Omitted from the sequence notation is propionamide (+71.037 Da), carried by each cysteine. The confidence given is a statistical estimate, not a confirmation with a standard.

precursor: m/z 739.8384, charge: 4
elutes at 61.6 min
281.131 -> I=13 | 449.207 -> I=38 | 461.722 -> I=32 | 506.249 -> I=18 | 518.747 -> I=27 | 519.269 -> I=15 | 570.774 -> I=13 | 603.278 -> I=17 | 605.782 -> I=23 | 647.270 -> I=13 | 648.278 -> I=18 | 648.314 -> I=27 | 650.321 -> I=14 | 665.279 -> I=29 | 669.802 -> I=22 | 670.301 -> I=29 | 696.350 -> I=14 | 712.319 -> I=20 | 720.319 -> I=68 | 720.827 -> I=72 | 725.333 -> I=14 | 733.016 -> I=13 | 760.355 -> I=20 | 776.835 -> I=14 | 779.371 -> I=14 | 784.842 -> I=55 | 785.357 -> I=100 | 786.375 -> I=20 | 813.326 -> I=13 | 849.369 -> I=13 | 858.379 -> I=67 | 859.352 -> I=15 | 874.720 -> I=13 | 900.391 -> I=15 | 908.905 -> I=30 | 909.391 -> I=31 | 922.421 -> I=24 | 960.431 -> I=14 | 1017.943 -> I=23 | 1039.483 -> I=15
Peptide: STLM[+15.9949]N[+0.9840]TLFNTTFETEEASHHEACVR
Chance of being right: 0.80
Next best: STLM[+15.9949]NTLFNTTFETEEASHHEACVR isolated at M+1 (0.05)
The extra dalton could be deamidation or an isotope peak.
From protein: Septin-8 (SEPTIN8, Q92599)
Species: Homo sapiens
Precursor neutral mass: 2955.324 Da
Fragment assignments, taking the likeliest candidate: {"y4": 519.269, "y5": 648.314, "y6": 785.357, "y7": 922.421, "y7^2+": 461.722, "y11^2+": 669.802, "y12^2+": 720.319, "y13^2+": 784.842, "y14^2+": 858.379, "y15^2+": 908.905, "b4": 449.207, "b6": 665.279, "b9": 1039.483, "y14-H2O^2+": 849.369, "y15-NH3^2+": 900.391, "b6-H2O": 647.270, "b7-H2O": 760.355, "y11^2+ M+1": 670.301, "y12^2+ M+1": 720.827}

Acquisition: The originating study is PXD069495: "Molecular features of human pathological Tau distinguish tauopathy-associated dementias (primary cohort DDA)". The sample originates from Homo sapiens. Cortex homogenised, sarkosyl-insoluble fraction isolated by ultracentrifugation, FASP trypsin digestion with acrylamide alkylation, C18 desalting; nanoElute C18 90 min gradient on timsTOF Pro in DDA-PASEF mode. Recorded for this sample: material: cerebral cortex; clinical group: chronic traumatic encephalopathy; extract: sarkosyl-insoluble fraction. Proteins were digested with trypsin. The mass spectrometer was timsTOF Pro.